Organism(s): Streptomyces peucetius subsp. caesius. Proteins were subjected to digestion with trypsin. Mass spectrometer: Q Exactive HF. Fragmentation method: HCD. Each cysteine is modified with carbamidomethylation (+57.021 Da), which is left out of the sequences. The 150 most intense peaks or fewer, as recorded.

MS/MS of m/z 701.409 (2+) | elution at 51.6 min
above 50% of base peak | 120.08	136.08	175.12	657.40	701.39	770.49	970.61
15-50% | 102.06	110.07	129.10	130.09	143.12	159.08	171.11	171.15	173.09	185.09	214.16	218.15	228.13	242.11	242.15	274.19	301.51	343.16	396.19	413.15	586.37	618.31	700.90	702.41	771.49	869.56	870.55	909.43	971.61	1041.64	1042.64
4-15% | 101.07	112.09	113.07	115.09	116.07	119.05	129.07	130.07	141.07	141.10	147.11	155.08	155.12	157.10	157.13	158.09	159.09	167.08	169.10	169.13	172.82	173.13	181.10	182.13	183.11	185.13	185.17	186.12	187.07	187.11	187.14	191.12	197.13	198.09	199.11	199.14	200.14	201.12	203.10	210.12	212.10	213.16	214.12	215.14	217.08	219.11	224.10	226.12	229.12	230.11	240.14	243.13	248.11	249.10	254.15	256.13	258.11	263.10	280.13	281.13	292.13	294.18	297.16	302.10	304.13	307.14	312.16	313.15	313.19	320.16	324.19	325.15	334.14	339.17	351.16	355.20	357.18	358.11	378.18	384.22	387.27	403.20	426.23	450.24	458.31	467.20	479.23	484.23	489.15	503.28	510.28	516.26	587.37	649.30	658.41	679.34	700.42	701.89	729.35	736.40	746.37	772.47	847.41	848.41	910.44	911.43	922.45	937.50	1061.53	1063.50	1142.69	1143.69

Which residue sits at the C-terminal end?
R, that is, arginine.

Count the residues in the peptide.
It has 14 residues.

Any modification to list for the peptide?
Modifications to report: none.

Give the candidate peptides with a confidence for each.
GTTTATVLAQALVR
Certainty: high, 99%

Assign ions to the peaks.
101.07 → immonium Q
112.09 → immonium R-NH3
141.07 → b2-H2O
158.09 → y1-NH3
159.08 → b2
175.12 → y1
242.11 → b3-H2O
274.19 → y2
313.19 → int LAQ
343.16 → b4-H2O
384.22 → int LAQA
387.27 → y3
458.31 → y4
586.37 → y5
587.37 → y5 13C
657.40 → y6
658.41 → y6 13C
770.49 → y7
771.49 → y7 13C
869.56 → y8
870.55 → y8 13C
970.61 → y9
971.61 → y9 13C
1041.64 → y10
1042.64 → y10 13C
1142.69 → y11
1143.69 → y11 13C

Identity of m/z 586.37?
The peak at m/z 586.37 is the ion y5, which here means the last 5 residues (QALVR), charge 1+.